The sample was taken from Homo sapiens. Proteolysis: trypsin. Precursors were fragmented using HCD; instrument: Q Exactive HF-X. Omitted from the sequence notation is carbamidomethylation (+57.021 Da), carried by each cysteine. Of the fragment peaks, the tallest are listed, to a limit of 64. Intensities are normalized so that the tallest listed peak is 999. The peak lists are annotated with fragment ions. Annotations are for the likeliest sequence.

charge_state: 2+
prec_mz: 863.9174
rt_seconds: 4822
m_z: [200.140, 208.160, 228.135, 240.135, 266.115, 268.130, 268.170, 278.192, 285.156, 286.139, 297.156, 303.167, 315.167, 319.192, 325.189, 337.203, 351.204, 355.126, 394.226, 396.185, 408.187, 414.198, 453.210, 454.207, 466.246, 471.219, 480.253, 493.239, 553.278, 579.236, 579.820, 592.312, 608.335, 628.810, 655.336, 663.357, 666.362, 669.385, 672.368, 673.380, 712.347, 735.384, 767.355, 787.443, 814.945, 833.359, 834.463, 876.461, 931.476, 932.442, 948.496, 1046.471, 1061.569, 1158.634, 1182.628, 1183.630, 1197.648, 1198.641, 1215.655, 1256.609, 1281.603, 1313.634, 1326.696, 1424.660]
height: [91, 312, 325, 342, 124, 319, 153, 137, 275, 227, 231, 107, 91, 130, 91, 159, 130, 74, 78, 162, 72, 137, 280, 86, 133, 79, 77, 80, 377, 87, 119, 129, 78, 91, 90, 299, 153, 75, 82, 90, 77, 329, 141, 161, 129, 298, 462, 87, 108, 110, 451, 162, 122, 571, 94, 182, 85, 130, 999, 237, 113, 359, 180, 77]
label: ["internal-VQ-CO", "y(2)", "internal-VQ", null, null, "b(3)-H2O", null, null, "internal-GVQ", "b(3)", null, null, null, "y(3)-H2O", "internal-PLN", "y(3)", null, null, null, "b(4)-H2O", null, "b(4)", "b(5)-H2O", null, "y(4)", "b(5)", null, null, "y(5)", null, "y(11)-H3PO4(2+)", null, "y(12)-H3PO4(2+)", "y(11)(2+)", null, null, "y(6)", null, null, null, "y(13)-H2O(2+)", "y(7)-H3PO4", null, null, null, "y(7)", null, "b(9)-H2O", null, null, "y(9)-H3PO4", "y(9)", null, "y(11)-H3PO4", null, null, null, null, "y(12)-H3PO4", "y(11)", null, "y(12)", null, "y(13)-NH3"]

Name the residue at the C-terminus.
The residue is lysine (K).

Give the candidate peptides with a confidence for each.
EGVQGPLNVS(+79.97)LSEEGK(+4.03)
Posterior probability: 99%

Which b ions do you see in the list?
b3, b4 and b5.

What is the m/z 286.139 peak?
That peak, m/z 286.139, is b(3): the first 3 residues (EGV), charge 1+.

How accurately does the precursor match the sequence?
The theoretical m/z is 863.9135, which gives an error of +4.5 ppm.